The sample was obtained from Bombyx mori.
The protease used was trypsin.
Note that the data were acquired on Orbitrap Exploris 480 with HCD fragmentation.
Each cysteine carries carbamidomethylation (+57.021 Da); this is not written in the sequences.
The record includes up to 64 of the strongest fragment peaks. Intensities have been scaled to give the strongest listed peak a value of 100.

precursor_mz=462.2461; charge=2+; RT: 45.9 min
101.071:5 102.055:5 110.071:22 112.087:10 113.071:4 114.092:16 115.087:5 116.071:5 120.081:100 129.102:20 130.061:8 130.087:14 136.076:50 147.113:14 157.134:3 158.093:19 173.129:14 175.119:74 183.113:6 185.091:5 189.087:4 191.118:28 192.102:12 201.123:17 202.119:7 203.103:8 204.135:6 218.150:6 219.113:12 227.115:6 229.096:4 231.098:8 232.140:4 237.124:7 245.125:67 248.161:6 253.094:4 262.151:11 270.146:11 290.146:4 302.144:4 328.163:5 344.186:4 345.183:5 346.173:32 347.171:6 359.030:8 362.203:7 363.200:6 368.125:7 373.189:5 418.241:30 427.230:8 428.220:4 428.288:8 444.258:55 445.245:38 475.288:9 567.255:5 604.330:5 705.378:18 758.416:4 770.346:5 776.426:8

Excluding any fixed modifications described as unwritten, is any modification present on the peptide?
The answer is no.

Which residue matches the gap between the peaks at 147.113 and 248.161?
The two peaks differ by 101.048; this matches threonine (T), residue mass 101.048.

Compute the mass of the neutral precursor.
The calculation (m/z − 1.00728) × 2 returns 922.478 Da.

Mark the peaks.
147.113 is y1, 248.161 is y2, 362.203 is y3, 475.288 is y4, 604.330 is y5, 705.378 is y6, 219.113 is b2, 129.102 is y1-H2O, 130.087 is y1-NH3, 344.186 is y6-H2O++, 191.118 is a2, 102.055 is Imm-E, 120.081 is Imm-F

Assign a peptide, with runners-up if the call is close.
FATELNTK
P(correct): 0.99
Competing matches: none

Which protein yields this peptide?
Succinate--CoA ligase [ADP-forming] subunit beta, mitochondrial (A0A8R2M1B7), residues 74 to 81 (not unique: other genes encoding it, 2).

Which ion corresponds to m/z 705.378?
m/z 705.378 = y6; the last 6 residues (TELNTK), charge 1+.